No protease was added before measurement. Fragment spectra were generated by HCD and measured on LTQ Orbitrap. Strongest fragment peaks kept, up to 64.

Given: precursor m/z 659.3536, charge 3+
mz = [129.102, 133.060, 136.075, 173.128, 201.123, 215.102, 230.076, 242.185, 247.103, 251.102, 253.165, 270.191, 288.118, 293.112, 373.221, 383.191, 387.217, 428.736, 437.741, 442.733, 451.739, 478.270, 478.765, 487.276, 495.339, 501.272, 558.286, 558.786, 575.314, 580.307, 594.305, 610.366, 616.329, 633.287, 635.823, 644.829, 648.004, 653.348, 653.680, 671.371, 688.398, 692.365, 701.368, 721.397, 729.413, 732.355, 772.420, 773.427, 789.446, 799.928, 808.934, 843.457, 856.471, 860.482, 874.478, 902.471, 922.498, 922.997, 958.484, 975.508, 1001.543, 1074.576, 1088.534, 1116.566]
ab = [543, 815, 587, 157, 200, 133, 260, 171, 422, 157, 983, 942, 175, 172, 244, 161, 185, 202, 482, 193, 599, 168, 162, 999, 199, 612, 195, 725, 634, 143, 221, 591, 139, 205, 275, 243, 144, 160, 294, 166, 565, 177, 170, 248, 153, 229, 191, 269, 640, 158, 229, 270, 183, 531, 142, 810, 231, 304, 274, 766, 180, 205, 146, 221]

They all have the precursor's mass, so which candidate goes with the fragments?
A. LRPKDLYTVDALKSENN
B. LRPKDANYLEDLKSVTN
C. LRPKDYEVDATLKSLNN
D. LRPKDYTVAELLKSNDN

C, which is LRPKDYEVDATLKSLNN.

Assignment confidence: secure, 99%
Ion assignments:
mz,ion
133.060,y1
136.075,imm(Y)
173.128,int SL-CO
201.123,int SL
215.102,int VD
230.076,y2-NH3
242.185,int LK
247.103,y2
253.165,b2-NH3
270.191,b2
288.118,int DAT
293.112,int YE
387.217,b6²⁺
442.733,b7-H2O²⁺
451.739,b7²⁺
495.339,b4
501.272,b8²⁺
558.286,y5-NH3
558.786,b9²⁺
575.314,y5
594.305,b10²⁺
610.366,b5
633.287,int PKDYE
635.823,b11-H2O²⁺
644.829,b11²⁺
653.348,p-H2O³⁺
653.680,p-NH3³⁺
671.371,y6-NH3
688.398,y6
692.365,b12-H2O²⁺
701.368,b12²⁺
732.355,y13-H2O²⁺
772.420,y7-NH3
773.427,b6
789.446,y7
799.928,b14-H2O²⁺
808.934,b14²⁺
843.457,y8-NH3
856.471,b15-H2O²⁺
860.482,y8
874.478,a7
902.471,b7
922.498,b16²⁺
922.997,b16²⁺+i
958.484,y9-NH3
975.508,y9
1001.543,b8
1074.576,y10
1116.566,b9